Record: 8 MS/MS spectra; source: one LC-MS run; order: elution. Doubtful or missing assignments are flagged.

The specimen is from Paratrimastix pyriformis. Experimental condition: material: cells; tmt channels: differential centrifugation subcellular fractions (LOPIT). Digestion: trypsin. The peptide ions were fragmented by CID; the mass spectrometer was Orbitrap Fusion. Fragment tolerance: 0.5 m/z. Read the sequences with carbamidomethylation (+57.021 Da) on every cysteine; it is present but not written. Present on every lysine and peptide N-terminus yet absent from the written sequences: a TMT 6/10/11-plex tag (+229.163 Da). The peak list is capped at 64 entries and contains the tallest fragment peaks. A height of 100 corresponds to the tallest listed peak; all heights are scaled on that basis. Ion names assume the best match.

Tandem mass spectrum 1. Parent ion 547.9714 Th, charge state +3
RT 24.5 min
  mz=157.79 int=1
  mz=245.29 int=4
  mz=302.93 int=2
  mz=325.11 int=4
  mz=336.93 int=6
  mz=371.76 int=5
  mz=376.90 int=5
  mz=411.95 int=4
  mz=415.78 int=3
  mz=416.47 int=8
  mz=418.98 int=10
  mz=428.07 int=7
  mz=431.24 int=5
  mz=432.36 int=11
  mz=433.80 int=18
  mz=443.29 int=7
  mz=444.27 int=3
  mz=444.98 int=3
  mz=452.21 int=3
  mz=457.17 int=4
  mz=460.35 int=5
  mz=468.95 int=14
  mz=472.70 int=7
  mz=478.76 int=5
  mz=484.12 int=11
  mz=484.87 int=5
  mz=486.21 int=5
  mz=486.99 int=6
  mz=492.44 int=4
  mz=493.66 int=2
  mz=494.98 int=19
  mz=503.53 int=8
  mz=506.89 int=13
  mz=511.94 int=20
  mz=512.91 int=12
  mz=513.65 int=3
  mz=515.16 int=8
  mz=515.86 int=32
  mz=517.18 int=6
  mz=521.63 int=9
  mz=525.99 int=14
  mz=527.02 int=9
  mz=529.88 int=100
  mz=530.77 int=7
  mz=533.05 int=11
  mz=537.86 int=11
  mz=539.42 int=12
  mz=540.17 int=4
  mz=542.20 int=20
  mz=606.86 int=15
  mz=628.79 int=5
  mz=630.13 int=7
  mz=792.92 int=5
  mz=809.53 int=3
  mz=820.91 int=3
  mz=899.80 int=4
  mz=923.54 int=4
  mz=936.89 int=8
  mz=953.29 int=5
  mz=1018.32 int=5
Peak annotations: no ion series assigned
Proposed sequence: unidentified

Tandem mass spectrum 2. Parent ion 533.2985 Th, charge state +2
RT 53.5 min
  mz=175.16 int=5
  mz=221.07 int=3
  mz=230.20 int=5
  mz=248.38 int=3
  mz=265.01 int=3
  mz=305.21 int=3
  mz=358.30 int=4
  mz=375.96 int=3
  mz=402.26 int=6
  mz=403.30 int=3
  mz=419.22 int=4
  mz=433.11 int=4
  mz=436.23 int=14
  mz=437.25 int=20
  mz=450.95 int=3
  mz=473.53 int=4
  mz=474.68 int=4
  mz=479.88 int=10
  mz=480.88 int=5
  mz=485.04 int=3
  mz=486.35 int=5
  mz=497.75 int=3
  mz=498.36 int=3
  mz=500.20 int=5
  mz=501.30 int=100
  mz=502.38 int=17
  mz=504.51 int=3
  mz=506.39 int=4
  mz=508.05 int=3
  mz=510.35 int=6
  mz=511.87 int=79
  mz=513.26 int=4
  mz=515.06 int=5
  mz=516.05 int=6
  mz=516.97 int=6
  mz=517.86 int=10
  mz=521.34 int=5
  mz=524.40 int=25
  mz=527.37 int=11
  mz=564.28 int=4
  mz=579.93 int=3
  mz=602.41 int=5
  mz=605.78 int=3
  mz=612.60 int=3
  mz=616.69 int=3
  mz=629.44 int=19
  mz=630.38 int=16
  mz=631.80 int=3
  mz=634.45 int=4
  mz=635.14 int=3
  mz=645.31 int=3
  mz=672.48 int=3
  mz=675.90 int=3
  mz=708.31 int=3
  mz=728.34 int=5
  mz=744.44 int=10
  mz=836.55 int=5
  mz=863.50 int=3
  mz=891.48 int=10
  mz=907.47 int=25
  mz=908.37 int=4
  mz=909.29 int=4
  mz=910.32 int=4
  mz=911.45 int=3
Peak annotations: no ion series assigned
Proposed sequence: no confident match

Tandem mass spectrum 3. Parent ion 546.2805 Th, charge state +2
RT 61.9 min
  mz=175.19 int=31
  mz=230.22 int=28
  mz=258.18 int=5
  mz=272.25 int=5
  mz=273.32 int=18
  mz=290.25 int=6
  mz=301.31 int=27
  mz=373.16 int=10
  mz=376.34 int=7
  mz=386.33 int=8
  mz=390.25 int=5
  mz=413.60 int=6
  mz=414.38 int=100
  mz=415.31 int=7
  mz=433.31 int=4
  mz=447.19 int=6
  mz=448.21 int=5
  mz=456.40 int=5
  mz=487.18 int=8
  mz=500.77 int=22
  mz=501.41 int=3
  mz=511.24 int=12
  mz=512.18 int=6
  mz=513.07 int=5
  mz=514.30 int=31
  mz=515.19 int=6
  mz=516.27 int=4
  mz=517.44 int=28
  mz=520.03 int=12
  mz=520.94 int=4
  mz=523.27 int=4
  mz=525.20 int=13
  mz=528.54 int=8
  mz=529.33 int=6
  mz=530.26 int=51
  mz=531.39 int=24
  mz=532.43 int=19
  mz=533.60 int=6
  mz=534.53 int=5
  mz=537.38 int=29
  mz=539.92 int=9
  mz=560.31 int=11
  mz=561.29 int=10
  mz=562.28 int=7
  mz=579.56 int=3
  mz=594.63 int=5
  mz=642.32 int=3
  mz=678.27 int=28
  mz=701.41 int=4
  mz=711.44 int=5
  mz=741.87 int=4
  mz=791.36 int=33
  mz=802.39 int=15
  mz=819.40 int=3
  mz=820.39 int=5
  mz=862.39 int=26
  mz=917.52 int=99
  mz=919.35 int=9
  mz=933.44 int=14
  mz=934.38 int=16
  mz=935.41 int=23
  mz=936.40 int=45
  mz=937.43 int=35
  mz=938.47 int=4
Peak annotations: 175.19 = y1 +R | 290.25 = y2 +D | 678.27 = y5 +MPC | 791.36 = y6 +L | 301.31 = b1 +A | 414.38 = b2 +L | 642.32 = b4 +MP | 802.39 = b5 +C | 917.52 = b6 +D | 272.25 = y2-H2O | 530.26 = y4-NH3 | 273.32 = a1 | 386.33 = a2 | 517.44 = a3 | 537.38 = p-H2O++ | 415.31 = b2 M+1 | 531.39 = y4-NH3 M+1
Proposed sequence: ALMPCDR
Confidence: possible, 55%
Could also be: -

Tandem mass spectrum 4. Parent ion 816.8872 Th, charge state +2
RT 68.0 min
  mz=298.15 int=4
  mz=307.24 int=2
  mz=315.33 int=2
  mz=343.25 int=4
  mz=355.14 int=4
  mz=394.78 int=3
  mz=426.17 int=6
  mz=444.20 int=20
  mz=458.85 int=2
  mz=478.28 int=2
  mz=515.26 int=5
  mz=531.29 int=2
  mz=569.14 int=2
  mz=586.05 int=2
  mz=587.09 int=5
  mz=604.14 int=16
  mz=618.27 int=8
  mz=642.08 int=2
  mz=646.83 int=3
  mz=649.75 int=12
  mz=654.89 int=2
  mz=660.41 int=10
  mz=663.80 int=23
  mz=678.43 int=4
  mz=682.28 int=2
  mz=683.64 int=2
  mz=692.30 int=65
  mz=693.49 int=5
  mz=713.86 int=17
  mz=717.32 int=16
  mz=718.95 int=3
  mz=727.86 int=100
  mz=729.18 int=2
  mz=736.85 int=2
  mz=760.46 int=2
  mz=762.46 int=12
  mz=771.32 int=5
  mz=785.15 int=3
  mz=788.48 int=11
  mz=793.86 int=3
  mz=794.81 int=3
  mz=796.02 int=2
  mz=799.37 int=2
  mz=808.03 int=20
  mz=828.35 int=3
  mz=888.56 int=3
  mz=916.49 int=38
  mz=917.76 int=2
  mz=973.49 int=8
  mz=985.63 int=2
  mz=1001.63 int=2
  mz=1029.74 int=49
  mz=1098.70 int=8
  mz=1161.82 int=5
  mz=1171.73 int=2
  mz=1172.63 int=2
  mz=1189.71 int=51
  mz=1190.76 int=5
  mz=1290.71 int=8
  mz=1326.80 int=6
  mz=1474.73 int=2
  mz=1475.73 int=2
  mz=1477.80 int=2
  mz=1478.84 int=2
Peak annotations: no ion series assigned
Proposed sequence: unidentified

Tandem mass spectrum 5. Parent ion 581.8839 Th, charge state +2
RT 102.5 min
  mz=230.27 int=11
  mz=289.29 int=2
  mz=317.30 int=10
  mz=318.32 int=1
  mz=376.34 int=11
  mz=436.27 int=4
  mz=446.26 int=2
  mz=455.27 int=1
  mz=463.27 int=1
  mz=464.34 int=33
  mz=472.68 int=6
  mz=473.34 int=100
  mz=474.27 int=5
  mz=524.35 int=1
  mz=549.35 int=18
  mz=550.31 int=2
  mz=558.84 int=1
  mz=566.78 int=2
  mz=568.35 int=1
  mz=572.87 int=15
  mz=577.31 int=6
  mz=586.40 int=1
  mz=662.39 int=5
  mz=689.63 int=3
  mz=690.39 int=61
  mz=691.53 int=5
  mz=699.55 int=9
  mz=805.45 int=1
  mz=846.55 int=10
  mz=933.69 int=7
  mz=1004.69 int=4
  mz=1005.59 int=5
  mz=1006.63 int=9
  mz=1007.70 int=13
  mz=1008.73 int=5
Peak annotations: no ion series assigned
Proposed sequence: no reliable match

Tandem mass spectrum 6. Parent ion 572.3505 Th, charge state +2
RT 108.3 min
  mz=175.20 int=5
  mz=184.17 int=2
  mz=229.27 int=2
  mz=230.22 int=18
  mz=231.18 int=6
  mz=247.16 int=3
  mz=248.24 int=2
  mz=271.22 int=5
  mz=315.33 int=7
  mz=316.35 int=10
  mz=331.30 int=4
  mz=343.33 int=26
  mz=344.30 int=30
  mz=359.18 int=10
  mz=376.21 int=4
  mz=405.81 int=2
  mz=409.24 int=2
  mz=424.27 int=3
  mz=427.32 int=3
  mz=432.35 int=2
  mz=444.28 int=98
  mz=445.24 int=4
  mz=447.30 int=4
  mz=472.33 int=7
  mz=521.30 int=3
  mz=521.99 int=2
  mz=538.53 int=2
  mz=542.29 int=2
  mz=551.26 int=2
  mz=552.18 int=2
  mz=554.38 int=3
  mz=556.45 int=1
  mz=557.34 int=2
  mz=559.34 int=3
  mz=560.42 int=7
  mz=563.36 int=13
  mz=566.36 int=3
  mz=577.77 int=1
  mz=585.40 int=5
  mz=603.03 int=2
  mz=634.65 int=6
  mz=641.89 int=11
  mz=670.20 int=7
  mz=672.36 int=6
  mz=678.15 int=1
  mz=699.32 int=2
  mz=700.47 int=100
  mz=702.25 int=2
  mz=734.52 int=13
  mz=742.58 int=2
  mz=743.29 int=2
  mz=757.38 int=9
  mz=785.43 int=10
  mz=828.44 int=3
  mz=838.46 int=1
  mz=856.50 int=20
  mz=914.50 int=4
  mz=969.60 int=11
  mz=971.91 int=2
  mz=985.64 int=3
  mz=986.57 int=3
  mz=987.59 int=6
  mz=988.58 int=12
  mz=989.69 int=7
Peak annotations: 175.20 = y1 +R | 444.28 = y4 +GVL | 559.34 = y5 +D | 672.36 = y6 +L | 785.43 = y7 +L | 359.18 = b1 +E | 472.33 = b2 +L | 585.40 = b3 +L | 700.47 = b4 +D | 757.38 = b5 +G | 856.50 = b6 +V | 969.60 = b7 +L | 427.32 = y4-NH3 | 331.30 = a1 | 563.36 = p-H2O++ | 445.24 = y4 M+1
Proposed sequence: ELLDGVLR
Confidence: confident, 98%
Could also be: -
Monoisotopic mass: 1142.6862 Da
Precursor mass error: +0.2 ppm
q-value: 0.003
Source protein: RRM domain-containing protein (PAPYR_166, A0ABQ8V1I8)

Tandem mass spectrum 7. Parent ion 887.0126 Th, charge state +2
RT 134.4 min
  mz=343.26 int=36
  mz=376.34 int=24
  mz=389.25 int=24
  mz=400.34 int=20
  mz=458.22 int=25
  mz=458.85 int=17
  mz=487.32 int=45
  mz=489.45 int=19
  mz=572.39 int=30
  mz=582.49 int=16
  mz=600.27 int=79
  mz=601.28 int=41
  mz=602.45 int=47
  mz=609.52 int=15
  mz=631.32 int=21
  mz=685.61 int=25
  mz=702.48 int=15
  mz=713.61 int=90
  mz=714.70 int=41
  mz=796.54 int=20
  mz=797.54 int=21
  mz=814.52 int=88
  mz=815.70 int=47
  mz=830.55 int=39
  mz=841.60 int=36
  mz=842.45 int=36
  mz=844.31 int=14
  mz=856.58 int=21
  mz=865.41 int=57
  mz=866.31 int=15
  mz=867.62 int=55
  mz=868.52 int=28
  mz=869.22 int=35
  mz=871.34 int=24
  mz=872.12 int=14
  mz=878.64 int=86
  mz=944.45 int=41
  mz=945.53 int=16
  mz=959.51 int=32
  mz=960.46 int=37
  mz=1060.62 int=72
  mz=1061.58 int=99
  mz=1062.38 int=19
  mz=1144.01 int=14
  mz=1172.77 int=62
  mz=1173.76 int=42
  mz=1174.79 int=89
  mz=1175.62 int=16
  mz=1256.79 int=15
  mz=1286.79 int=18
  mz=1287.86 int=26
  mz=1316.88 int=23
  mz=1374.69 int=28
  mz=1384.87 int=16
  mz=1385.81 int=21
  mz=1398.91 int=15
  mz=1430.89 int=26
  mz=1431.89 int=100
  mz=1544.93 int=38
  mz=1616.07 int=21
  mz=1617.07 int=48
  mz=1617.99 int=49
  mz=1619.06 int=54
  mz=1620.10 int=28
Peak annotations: 389.25 = y3 +TLR | 631.32 = y5 +LE | 959.51 = y8 +APC | 1060.62 = y9 +T | 1286.79 = y11 +LI | 1430.89 = y13 +GS | 343.26 = b1 +L | 400.34 = b2 +G | 487.32 = b3 +S | 600.27 = b4 +L | 713.61 = b5 +I | 814.52 = b6 +T | 1384.87 = b11 | 582.49 = b4-H2O | 796.54 = b6-H2O | 867.62 = b7-H2O | 685.61 = a5 | 601.28 = b4 M+1 | 714.70 = b5 M+1 | 815.70 = b6 M+1 | 868.52 = b7-H2O M+1
Proposed sequence: LGSLITAPCLETLR
Confidence: probable, 95%
Could also be: -
Monoisotopic mass: 1772.0069 Da
Precursor mass error: +2.1 ppm
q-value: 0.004
Source protein: F-box domain-containing protein (PAPYR_3347, A0ABQ8UQM2)

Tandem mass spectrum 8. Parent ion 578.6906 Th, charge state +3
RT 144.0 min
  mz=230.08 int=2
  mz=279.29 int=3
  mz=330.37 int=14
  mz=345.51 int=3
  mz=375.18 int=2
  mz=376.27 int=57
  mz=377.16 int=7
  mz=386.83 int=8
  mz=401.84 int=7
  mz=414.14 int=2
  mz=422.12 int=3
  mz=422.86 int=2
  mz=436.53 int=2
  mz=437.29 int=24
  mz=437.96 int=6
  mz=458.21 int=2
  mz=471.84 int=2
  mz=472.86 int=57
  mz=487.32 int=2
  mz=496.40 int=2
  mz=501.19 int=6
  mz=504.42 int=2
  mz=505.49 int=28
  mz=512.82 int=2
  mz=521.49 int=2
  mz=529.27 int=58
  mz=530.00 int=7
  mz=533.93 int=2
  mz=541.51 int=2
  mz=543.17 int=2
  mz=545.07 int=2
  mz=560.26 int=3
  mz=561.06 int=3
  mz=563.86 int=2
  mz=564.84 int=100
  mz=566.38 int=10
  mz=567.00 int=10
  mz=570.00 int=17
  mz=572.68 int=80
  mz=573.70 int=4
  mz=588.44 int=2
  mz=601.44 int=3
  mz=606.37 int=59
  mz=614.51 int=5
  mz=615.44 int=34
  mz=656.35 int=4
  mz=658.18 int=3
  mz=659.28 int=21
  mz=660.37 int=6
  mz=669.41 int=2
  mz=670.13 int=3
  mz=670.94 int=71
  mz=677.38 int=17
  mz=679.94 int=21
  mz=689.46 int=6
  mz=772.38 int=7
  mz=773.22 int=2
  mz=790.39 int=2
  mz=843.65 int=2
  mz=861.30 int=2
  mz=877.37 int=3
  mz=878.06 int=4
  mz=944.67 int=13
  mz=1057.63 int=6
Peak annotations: no ion series assigned
Proposed sequence: unknown